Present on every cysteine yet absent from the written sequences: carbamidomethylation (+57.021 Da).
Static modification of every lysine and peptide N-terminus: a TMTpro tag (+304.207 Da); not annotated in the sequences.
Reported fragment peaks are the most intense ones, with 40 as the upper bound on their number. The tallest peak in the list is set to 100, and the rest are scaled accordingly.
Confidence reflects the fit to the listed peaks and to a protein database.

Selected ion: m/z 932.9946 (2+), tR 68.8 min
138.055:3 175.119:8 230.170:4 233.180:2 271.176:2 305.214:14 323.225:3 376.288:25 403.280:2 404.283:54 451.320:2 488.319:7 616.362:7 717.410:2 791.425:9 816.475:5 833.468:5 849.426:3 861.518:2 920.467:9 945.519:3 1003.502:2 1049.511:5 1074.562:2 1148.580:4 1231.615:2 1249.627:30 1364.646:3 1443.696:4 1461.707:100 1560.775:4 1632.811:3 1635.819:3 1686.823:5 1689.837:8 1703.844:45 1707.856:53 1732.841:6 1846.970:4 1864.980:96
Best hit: VPDTVEESSESILR
Confidence: 99%
PTMs: only the fixed ones
Chemical formula: C73[13C]7H134N18[15N]2O30
Intensity explained: 71%
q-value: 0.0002
Neutral mass: 1863.975 Da
Peak assignments:
175.12 y1
271.18 y2-NH3
305.21 intact tag
376.29 a1
404.28 b1
488.32 y4
616.36 b3
717.41 b4
791.43 y7
816.48 b5
920.47 y8
945.52 b6
1049.51 y9
1074.56 b7
1148.58 y10
1231.62 y11-H2O
1249.63 y11
1364.65 y12
1443.70 y13-H2O
1461.71 y13
1864.98 p

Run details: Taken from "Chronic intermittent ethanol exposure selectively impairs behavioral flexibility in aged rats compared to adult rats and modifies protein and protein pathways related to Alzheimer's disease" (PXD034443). Source organism: Rattus norvegicus. The sample: material: hippocampus; time: aged (70 weeks old at start); tmt mix: ethanol gavage and water gavage rats; fraction: 11. Peptides were produced with trypsin as the protease. The instrument used was Q Exactive HF.